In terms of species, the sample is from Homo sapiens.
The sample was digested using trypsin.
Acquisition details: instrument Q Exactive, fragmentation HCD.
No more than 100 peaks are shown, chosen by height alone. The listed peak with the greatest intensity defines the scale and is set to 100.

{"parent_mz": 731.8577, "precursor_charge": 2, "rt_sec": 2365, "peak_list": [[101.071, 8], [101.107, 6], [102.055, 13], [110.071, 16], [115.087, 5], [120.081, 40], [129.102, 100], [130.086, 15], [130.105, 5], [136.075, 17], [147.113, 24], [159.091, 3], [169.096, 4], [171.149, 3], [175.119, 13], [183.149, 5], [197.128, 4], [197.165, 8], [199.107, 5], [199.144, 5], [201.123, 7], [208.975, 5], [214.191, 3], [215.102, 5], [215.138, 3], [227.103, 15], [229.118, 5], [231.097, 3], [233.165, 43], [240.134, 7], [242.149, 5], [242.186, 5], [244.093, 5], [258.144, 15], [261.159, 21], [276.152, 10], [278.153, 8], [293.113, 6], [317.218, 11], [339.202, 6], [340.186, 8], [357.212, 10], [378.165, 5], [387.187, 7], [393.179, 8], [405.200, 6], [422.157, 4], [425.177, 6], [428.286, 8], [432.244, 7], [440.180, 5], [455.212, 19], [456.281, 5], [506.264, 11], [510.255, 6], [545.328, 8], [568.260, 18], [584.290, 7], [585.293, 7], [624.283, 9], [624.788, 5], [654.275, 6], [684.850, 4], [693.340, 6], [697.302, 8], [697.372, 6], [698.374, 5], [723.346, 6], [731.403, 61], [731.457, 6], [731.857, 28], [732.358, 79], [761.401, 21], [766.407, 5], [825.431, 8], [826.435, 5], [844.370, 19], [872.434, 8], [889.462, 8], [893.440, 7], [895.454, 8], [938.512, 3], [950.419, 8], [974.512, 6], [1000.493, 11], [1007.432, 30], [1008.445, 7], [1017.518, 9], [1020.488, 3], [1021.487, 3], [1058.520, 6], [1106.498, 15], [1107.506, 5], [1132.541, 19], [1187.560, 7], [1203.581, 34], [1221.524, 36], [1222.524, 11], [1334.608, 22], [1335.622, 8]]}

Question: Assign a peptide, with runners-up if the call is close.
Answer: KLDVYFEYEEK
Chance of being right: 99%
Alternative assignments: nothing close

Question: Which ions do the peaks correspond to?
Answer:
- y1, 147.113
- y2, 276.152
- y3, 405.200
- y4, 568.260
- y5, 697.302
- y6, 844.370
- y7, 1007.432
- y8, 1106.498
- y9, 1221.524
- y10, 1334.608
- b2, 242.186
- b3, 357.212
- b4, 456.281
- b6, 766.407
- b7, 895.454
- b8, 1058.520
- b9, 1187.560
- y1-18, 129.102
- y1-17, 130.086
- y2-18, 258.144
- y3-18, 387.187
- b3-18, 339.202
- b3-17, 340.186
- a1, 101.107
- a2, 214.191
- a4, 428.286
- precursor-17^2, 723.346
- precursor^2, 731.857
- internal-DVY, 378.165
- internal-EYE, 422.157
- internal-YFE, 440.180
- imm(E), 102.055
- imm(F), 120.081
- imm(Y), 136.075
- y1-18 M+1, 130.105
- y8 M+1, 1107.506
- y9 M+1, 1222.524
- y10 M+1, 1335.622
Likely also present: FLADQQSEIDGLK [z=2] - b2 261.159, y3 317.218, y4 432.244, y5 545.328, y7 761.401, y8 889.462, y9 1017.518, y10 1132.541, y11 1203.581